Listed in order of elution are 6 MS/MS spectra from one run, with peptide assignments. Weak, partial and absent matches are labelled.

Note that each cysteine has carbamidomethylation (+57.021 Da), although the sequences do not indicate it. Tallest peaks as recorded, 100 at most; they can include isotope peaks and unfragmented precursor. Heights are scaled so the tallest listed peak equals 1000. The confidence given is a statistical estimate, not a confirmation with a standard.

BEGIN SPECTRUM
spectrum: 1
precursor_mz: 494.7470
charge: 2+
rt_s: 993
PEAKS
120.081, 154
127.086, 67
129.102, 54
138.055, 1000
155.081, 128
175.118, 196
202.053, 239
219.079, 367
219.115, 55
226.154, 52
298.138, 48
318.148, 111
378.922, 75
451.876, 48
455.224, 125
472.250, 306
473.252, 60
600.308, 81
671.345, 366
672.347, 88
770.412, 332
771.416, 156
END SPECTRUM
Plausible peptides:
#1 AM(ox)VAQPAER (0.99)
Chemical formula: C40H69N13O14S | Explained intensity: 58% | Backbone bonds with an ion: 5 of 8
Fragment annotation: y1 175.118, y4 472.250, y5 600.308, y6 671.345, y7 770.412, b2 219.079, b3 318.148, y4-NH3 455.224, b2-CH4SO 155.081, PAE internal 298.138, y4 isotope 473.252, y6 isotope 672.347, y7 isotope 771.416

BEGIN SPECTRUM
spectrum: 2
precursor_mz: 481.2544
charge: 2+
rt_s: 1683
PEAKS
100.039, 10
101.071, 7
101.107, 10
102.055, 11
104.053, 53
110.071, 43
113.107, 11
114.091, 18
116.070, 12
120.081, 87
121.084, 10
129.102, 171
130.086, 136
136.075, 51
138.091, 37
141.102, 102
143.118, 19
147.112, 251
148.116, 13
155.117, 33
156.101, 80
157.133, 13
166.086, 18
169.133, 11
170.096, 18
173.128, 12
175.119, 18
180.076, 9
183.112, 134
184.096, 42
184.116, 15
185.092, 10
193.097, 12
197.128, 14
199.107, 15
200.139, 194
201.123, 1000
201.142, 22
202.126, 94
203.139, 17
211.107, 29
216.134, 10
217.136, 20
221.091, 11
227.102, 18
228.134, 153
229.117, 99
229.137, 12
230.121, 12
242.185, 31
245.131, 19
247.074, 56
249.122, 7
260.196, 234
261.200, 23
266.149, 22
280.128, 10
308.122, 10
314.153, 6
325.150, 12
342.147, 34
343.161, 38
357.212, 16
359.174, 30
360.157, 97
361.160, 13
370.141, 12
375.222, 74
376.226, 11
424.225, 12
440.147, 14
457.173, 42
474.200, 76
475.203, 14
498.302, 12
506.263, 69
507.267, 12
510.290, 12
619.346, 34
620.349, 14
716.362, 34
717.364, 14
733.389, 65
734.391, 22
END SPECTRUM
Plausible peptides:
#1 DLNLMDIK (0.98)
Chemical formula: C41H72N10O14S | Explained intensity: 75% | Backbone bonds with an ion: 6 of 7
Fragment annotation: y1 147.112, y2 260.196, y3 375.222, y4 506.263, y5 619.346, y6 733.389, b2 229.117, b3 343.161, y1-H2O 129.102, y1-NH3 130.086, y2-H2O 242.185, y3-H2O 357.212, y6-NH3 716.362, b2-H2O 211.107, b3-H2O 325.150, a2 201.123, LN-CO internal 200.139, LM-CO internal 217.136, LN internal 228.134, LM internal 245.131, MD internal 247.074, NLM internal 359.174, LMD internal 360.157, NLMD internal 474.200, imm. K 101.107, imm. M 104.053, y1 isotope 148.116, LN-CO internal isotope 201.142, a2 isotope 202.126, LN internal isotope 229.137, b2 isotope 230.121, y2 isotope 261.200, LMD internal isotope 361.160, y3 isotope 376.226, NLMD internal isotope 475.203, y4 isotope 507.267, y5 isotope 620.349, y6-NH3 isotope 717.364, y6 isotope 734.391

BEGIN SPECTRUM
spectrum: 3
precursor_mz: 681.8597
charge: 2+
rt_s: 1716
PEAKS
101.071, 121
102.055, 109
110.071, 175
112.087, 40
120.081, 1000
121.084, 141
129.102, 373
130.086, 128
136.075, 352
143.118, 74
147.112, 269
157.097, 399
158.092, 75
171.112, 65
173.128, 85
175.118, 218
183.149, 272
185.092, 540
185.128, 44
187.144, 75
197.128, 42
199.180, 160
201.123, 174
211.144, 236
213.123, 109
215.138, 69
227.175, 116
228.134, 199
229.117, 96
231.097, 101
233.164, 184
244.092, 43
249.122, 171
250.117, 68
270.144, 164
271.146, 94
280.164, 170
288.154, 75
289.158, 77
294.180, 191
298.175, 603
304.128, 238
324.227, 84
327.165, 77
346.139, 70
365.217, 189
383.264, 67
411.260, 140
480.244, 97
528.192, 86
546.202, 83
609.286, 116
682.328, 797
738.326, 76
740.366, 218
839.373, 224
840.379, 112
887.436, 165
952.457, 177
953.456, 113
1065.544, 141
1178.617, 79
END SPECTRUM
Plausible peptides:
#1 SPLLITEEDAFK (0.99)
Chemical formula: C62H99N13O21 | Explained intensity: 60% | Backbone bonds with an ion: 10 of 11
Fragment annotation: y1 147.112, y2 294.180, y3 365.217, y4 480.244, y5 609.286, y6 738.326, y7 839.373, y8 952.457, y9 1065.544, y10 1178.617, b2 185.092, b3 298.175, b4 411.260, y1-H2O 129.102, y1-NH3 130.086, b3-H2O 280.164, a2 157.097, a4 383.264, PL-CO internal 183.149, IT-CO internal 187.144, IT-H2O internal 197.128, LL-CO internal 199.180, PL internal 211.144, IT internal 215.138, LL internal 227.175, TE internal 231.097, PLL internal 324.227, imm. E 102.055, imm. F 120.081, imm. F isotope 121.084, y7 isotope 840.379, y8 isotope 953.456

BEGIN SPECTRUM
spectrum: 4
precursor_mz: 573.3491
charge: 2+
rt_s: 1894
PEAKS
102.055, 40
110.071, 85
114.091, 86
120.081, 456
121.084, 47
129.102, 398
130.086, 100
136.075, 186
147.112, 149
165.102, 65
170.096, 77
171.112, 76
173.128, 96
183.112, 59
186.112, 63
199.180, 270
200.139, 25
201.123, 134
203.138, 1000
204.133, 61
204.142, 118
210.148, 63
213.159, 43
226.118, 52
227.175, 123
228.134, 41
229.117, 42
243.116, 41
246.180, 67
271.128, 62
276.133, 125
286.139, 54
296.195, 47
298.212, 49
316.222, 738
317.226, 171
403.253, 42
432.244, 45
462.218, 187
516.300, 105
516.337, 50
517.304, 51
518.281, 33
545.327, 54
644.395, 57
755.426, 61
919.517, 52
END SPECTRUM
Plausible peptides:
#1 LIFQVLDAVK (0.98)
Chemical formula: C55H92N12O14 | Explained intensity: 32% | Backbone bonds with an ion: 6 of 9
Fragment annotation: y1 147.112, y2 246.180, y4 432.244, y5 545.327, y6 644.395, y8 919.517, b2 227.175, y1-H2O 129.102, y1-NH3 130.086, y7-NH3 755.426, a2 199.180, DAV internal 286.139, imm. F 120.081, imm. F isotope 121.084

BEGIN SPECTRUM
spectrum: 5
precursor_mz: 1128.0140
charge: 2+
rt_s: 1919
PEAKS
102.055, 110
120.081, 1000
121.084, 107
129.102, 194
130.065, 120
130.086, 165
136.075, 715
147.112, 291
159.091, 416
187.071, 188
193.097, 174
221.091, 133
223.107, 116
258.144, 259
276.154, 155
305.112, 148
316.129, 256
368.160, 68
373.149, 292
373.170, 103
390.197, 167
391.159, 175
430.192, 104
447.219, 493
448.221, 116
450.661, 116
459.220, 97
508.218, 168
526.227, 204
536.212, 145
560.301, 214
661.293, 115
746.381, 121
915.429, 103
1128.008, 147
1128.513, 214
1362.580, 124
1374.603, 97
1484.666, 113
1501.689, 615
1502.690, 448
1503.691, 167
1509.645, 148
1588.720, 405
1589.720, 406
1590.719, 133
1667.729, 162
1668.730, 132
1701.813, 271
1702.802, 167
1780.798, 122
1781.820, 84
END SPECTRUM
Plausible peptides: unknown

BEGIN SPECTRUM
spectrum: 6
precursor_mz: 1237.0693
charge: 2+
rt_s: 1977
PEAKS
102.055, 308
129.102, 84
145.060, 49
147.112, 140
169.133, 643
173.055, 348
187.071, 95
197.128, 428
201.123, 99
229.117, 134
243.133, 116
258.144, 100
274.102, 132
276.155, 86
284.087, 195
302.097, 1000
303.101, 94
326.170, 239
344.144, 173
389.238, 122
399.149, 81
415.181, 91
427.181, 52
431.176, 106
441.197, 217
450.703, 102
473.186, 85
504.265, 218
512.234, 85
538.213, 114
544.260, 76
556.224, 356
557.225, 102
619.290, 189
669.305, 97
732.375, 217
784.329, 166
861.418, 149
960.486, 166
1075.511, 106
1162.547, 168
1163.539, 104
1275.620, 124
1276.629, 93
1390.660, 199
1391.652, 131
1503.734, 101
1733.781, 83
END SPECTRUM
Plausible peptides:
#1 DGELPVEDDIDLSDVELDDLEK (0.99)
Chemical formula: C104H165N23O46 | Explained intensity: 92% | Backbone bonds with an ion: 18 of 21
Fragment annotation: y1 147.112, y2 276.155, y3 389.238, y4 504.265, y5 619.290, y6 732.375, y7 861.418, y8 960.486, y9 1075.511, y10 1162.547, y11 1275.620, y12 1390.660, y13 1503.734, y15 1733.781, b2 173.055, b3 302.097, b4 415.181, b5 512.234, y1-H2O 129.102, y2-H2O 258.144, b3-H2O 284.087, a2 145.060, a3 274.102, PV-CO internal 169.133, GE internal 187.071, PV internal 197.128, LS internal 201.123, VE internal 229.117, EL internal 243.133, PVE internal 326.170, VED internal 344.144, DLSD internal 431.176, PVED internal 441.197, EDDI internal 473.186, PVEDD internal 556.224, PVEDDI internal 669.305, imm. E 102.055, b3 isotope 303.101, PVEDD internal isotope 557.225, y11 isotope 1276.629, y12 isotope 1391.652

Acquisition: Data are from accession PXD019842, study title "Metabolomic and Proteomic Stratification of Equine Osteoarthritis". Species sampled: Equus caballus. Conditions of this sample: material: synovial fluid; extract: ProteoMiner depleted. For digestion, trypsin was used. Spectra from Q Exactive.